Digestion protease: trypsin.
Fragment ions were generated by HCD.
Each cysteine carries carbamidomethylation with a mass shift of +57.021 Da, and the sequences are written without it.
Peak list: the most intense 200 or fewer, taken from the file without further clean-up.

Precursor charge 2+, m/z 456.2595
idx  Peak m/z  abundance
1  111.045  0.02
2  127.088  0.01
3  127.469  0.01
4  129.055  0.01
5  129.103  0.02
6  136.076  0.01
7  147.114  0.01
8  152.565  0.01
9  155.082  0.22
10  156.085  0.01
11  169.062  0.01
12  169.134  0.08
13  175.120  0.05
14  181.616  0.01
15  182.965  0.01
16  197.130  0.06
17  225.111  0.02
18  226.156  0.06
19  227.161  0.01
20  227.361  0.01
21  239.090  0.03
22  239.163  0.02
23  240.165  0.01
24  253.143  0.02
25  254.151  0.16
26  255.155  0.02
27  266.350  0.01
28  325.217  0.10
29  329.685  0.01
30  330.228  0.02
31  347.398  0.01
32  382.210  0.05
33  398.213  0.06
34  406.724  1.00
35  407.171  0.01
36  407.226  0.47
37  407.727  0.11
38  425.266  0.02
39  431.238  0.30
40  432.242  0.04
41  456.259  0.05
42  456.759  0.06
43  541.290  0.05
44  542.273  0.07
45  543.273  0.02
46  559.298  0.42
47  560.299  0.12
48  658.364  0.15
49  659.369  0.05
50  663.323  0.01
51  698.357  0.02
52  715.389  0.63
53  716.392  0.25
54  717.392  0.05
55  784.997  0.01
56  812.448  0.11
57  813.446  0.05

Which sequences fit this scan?
  VPGVQGQAR (firm, 99%)

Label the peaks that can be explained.
m/z 127.088: internal-PG-28
m/z 155.082: internal-PG
m/z 156.085: internal-PG isotope
m/z 169.134: a2
m/z 175.120: y1
m/z 197.130: b2
m/z 226.156: a3
m/z 227.161: a3 isotope
m/z 254.151: b3
m/z 255.155: b3 isotope
m/z 329.685: y6^2
m/z 382.210: internal-PGVQ
m/z 398.213: y8-17^2
m/z 406.724: y8^2
m/z 407.226: y8^2 isotope
m/z 407.727: y8^2 2nd isotope
m/z 431.238: y4
m/z 432.242: y4 isotope
m/z 456.259: precursor^2
m/z 456.759: precursor^2 isotope
m/z 542.273: y5-17
m/z 543.273: y5-17 isotope
m/z 559.298: y5
m/z 560.299: y5 isotope
m/z 658.364: y6
m/z 659.369: y6 isotope
m/z 698.357: y7-17
m/z 715.389: y7
m/z 716.392: y7 isotope
m/z 717.392: y7 2nd isotope
m/z 812.448: y8
m/z 813.446: y8 isotope

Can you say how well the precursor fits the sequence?
Calculation gives m/z 456.2565, hence an error of +6.6 ppm.

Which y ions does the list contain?
y1, y4, y5, y6, y7 and y8.